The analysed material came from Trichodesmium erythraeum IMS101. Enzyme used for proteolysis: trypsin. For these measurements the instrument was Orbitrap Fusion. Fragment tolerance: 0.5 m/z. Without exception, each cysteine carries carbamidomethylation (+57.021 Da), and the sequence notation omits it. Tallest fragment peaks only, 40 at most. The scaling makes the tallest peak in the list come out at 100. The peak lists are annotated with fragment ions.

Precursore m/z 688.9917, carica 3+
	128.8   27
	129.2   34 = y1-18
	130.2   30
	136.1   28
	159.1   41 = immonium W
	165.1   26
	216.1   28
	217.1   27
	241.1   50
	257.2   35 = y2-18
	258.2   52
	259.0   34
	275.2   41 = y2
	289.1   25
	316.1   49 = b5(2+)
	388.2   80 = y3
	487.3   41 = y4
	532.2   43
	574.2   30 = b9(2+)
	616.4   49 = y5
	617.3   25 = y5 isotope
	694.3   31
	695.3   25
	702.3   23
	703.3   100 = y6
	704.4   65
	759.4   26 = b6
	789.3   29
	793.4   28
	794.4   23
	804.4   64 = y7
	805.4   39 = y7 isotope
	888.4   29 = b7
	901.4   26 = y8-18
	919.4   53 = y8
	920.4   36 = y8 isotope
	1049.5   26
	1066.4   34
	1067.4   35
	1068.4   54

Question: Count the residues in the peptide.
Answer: Its length is 17 residues.

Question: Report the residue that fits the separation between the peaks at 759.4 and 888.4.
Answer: A difference of 129.0 is observed; it matches glutamate (E), residue mass 129.0.

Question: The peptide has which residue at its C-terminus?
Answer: Lysine (K)

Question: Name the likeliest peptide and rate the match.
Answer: VSKWEEEEEDTSEVIQK
Assignment confidence: high